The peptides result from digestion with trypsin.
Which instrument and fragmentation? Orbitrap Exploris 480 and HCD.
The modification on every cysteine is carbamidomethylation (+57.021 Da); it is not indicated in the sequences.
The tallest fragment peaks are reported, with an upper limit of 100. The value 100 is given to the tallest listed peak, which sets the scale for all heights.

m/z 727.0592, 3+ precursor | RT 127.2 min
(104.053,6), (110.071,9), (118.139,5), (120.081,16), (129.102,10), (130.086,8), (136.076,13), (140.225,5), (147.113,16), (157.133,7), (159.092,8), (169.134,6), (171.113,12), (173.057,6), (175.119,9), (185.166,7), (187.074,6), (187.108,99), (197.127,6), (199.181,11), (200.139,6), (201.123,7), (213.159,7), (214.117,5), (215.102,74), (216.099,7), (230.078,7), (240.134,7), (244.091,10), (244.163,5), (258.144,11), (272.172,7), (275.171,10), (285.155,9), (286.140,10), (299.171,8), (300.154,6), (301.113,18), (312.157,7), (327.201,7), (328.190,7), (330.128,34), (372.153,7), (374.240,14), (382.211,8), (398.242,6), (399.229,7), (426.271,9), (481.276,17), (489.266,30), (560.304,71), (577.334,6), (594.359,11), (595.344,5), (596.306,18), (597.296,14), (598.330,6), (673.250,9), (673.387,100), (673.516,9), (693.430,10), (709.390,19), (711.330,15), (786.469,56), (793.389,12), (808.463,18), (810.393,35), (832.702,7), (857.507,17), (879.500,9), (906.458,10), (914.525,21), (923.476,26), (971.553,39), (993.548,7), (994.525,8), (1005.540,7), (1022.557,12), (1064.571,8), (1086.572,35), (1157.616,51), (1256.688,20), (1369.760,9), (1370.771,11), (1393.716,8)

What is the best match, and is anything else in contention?
DVDPVANVLVADGGAILADVQK
Reliability: secure, 99%
Next best: n/a

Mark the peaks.
y1-H2O (129.102) | y1-NH3 (130.086) | y1 (147.113) | int. PV-CO (169.134) | int. VA (171.113) | int. DG (173.057) | int. VL-CO (185.166) | a2 (187.108) | int. PV (197.127) | int. VL (213.159) | int. NV (214.117) | b2 (215.102) | int. DGG (230.078) | int. ADG (244.091) | y2-NH3 (258.144) | y2 (275.171) | int. VAN (285.155) | int. VAD (286.140) | int. GGAI (299.171) | int. LAD (300.154) | int. ADGG (301.113) | int. VDP (312.157) | int. NVL (327.201) | y6-H2O(2+) (328.190) | b3 (330.128) | y3 (374.240) | int. PVAN (382.211) | int. ANVL (398.242) | int. NVLV (426.271) | int. PVANV (481.276) | y4 (489.266) | y5 (560.304) | int. PVANVL (594.359) | b6 (597.296) | y6 (673.387) | b7 (711.330) | y7 (786.469) | b8 (810.393) | y8 (857.507) | b9-NH3 (906.458) | y9 (914.525) | b9 (923.476) | y10 (971.553) | b10-NH3 (1005.540) | b10 (1022.557) | y11 (1086.572) | y12 (1157.616) | y13 (1256.688) | y14 (1369.760) | y14 isotope (1370.771) | b15 (1393.716)

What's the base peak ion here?
m/z 673.387: y6, the last 6 residues (LADVQK), charge 1+.